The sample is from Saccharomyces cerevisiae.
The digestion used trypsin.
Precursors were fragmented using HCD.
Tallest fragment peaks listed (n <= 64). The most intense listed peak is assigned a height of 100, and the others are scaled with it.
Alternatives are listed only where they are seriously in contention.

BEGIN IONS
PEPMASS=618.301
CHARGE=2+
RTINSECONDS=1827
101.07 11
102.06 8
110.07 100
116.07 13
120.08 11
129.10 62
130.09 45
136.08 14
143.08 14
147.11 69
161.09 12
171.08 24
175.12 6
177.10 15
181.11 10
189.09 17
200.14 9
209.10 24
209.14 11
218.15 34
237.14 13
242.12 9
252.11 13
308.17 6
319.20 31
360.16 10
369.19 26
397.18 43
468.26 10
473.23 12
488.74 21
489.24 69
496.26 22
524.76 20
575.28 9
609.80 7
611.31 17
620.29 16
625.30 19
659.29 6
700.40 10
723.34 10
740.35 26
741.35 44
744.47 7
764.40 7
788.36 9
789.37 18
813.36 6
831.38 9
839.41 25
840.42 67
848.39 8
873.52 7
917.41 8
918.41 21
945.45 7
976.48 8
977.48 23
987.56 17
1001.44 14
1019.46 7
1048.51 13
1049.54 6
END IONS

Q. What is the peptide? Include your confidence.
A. STAHVEYETAK
Confidence in the match: 99%

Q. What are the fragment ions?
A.
mz,ion
147.11,y1+
218.15,y2+
319.20,y3+
740.35,y6+
839.41,y7+
976.48,y8+
488.74,y8++
189.09,b2+
397.18,b4+
496.26,b5+
625.30,b6+
788.36,b7+
129.10,y1-H2O+
130.09,y1-NH3+
200.14,y2-H2O+
171.08,b2-H2O+
242.12,b3-H2O+
161.09,a2+
369.19,a4+
468.26,a5+
181.11,internal AH-CO
209.10,internal AH
209.14,internal HV-CO
237.14,internal HV
308.17,internal AHV
102.06,immonium E
110.07,immonium H
136.08,immonium Y

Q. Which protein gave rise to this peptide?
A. Elongation factor Tu, mitochondrial (TUF1, P02992), residues 100 to 110.

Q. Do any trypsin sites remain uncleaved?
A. None present.

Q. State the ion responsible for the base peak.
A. Identity of m/z 110.07: immonium H - the immonium ion of histidine.

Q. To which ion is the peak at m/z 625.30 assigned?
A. m/z 625.30: b6+, the first 6 residues (STAHVE), charge 1+.